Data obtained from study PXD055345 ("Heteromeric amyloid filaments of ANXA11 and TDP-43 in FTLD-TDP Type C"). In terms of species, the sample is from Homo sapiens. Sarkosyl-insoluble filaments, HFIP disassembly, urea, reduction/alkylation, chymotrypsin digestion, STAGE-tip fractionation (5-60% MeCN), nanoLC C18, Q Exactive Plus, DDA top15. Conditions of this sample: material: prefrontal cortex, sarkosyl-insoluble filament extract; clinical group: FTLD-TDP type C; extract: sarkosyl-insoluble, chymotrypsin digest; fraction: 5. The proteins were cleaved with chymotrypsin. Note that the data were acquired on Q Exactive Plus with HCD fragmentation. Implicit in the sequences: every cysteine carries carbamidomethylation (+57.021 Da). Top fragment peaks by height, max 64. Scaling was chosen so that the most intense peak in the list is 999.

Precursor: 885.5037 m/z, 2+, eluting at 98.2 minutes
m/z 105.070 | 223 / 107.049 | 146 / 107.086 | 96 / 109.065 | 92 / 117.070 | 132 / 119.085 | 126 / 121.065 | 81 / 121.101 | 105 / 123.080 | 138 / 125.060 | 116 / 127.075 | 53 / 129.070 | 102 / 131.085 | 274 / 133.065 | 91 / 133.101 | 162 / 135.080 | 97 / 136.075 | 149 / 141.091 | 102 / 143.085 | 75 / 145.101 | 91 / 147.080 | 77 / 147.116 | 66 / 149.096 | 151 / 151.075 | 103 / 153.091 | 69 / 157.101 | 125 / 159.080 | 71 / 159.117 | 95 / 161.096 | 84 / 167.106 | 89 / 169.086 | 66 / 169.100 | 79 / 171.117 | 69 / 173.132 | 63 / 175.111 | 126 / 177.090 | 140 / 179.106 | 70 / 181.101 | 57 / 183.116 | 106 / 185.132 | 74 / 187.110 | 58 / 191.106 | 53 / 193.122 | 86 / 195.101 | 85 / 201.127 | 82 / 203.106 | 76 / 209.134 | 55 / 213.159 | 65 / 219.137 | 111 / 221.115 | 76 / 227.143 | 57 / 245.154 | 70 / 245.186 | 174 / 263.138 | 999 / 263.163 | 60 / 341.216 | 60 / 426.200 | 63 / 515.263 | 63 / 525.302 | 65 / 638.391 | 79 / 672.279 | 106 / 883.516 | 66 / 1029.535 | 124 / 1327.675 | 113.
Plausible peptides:
#1 LLNTTIAGVEEADVVLL	90%
Formula: C79H136N18O27
Calculated mass: 1768.9822 Da
Precursor mass error: +6.0 ppm
Share of listed intensity explained: 8%
Bonds covered: 4 of 16
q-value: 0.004
Species: Homo sapiens
Residues the ladder does not order: L1-N3, T4-V9, E10-D13
Annotation: 245.186 y2; 1327.675 b13; 638.391 b6-H2O; 883.516 b9; 525.302 b5-H2O; 341.216 b3